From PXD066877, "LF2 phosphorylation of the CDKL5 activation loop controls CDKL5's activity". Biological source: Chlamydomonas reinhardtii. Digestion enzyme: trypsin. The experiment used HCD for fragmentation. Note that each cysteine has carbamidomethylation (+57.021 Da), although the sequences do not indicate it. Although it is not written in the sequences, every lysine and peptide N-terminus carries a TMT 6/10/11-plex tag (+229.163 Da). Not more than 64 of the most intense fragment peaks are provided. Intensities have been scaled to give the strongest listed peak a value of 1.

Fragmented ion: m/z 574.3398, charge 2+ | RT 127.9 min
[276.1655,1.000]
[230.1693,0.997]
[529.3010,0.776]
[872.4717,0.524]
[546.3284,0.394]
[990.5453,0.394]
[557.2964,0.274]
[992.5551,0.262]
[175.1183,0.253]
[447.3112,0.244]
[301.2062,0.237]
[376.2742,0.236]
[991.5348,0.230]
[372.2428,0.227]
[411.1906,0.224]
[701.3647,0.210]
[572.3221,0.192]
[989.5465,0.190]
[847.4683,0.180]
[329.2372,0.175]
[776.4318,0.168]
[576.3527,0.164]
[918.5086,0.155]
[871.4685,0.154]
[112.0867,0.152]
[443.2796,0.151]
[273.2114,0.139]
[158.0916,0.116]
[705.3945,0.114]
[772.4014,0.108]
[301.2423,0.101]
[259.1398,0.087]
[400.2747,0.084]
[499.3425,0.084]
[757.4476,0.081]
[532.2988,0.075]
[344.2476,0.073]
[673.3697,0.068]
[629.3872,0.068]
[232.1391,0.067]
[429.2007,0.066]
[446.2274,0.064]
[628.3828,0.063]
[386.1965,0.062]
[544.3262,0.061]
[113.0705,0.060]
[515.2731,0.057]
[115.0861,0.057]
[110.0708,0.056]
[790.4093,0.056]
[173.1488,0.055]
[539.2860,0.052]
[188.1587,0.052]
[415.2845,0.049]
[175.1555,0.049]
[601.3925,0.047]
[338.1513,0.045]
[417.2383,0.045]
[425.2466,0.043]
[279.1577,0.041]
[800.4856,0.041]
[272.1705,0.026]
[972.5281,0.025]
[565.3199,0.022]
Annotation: 376.2742 [y1], 447.3112 [y2], 576.3527 [y3], 705.3945 [y4], 776.4318 [y5], 847.4683 [y6], 301.2062 [b1], 372.2428 [b2], 443.2796 [b3], 572.3221 [b4], 701.3647 [b5], 772.4014 [b6], 273.2114 [a1], 344.2476 [a2], 415.2845 [a3], 544.3262 [a4], 673.3697 [a5], 230.1693 [intact tag]
Best candidate: AAAEEAK
Probability correct: 99%
Modifications: only the fixed ones
Elemental formula: C44[13C]8H88N10[15N]2O16
Monoisotopic mass: 1146.6650 Da
Precursor error: +0.0 ppm
Backbone bonds with an ion: 6 of 6
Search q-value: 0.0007